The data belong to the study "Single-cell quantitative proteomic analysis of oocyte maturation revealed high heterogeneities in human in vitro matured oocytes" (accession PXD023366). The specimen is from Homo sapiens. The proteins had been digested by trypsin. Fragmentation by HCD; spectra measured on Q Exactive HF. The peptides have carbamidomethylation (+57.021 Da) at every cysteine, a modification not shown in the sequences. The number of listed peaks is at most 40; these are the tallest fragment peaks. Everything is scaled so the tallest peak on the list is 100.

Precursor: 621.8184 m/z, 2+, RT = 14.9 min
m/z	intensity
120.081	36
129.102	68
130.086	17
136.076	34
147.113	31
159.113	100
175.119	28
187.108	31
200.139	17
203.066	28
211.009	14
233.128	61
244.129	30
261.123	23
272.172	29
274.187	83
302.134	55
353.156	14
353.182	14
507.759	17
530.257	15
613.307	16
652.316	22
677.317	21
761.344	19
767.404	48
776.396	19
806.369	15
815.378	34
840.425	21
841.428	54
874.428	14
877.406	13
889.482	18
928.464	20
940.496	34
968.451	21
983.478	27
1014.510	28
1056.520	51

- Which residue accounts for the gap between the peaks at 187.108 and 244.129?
  Between the peaks lies a gap of 57.021, matching glycine (G), for which the residue mass is 57.021.

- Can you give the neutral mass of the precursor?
  1241.622 Da, where the mass equals 2 times (m/z − 1.00728).

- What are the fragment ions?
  [(147.113, "y1 +K"), (652.316, "y6"), (815.378, "y7 +Y"), (928.464, "y8 +L"), (1056.520, "y10 +GA"), (187.108, "b2 +SV"), (244.129, "b3 +G"), (129.102, "y1-18"), (130.086, "y1-17"), (159.113, "a2"), (613.307, "prec-17(2+)"), (136.076, "imm. Y")]

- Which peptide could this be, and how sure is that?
  SVGALYTTSTDK
ID confidence: firm

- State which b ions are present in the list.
  b2 and b3.

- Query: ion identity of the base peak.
  m/z 159.113 is identified as a2, representing the first 2 residues (SV), charge 1+, minus CO.

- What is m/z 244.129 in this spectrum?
  The ion b3 gives the peak at m/z 244.129; it corresponds to the first 3 residues (SVG), charge 1+.